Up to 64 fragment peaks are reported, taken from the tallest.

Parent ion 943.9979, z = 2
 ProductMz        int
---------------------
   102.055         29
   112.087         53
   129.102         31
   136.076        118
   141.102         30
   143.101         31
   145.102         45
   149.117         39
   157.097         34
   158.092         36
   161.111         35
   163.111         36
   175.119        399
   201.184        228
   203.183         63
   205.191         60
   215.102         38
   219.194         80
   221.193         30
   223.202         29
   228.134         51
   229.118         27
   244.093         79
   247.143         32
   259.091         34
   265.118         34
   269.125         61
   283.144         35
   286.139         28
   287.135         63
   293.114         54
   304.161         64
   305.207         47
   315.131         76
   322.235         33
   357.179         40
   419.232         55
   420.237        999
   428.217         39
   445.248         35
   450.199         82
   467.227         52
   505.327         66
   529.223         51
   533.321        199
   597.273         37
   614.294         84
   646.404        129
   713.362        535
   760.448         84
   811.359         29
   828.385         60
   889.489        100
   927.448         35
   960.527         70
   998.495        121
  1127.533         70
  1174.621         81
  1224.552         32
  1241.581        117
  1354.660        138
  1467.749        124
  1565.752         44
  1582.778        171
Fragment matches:
  102.055 immonium E
  112.087 immonium R-NH3
  136.076 immonium Y
  158.092 y1-NH3
  175.119 y1
  215.102 int VD
  228.134 int LN
  244.093 int NE
  247.143 int VF
  265.118 int YE-CO
  286.139 int AVD
  287.135 y2-NH3
  293.114 int YE
  304.161 y2
  315.131 int NEA
  420.237 b1
  450.199 y3-NH3
  467.227 y3
  505.327 a2
  533.321 b2
  597.273 y4-NH3
  614.294 y4
  646.404 b3
  713.362 y5
  760.448 b4
  811.359 y6-NH3
  828.385 y6
  889.489 b5
  927.448 y7
  960.527 b6
  998.495 y8
  1127.533 y9
  1174.621 b8
  1224.552 y10-NH3
  1241.581 y10
  1354.660 y11
  1467.749 y12
Top hit: [+304.2054]-DILNEAVDVFYER
How sure: high
Alternative assignments: none found
Formula: C78[13C]7H131N20[15N]O27
Calculated monoisotopic mass: 1885.9728 Da
Backbone bonds with an ion: 12 of 12
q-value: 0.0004
Species: Phaeodactylum tricornutum
Observed mass: 1885.981 Da
Order taken from the database: none

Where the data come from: The sample was sourced from Phaeodactylum tricornutum. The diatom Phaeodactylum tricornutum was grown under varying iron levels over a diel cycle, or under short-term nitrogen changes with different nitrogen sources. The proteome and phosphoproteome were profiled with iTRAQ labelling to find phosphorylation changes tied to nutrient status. Sample conditions: material: cells. Protease for the digest: trypsin. The peptides were measured on LTQ Orbitrap Velos.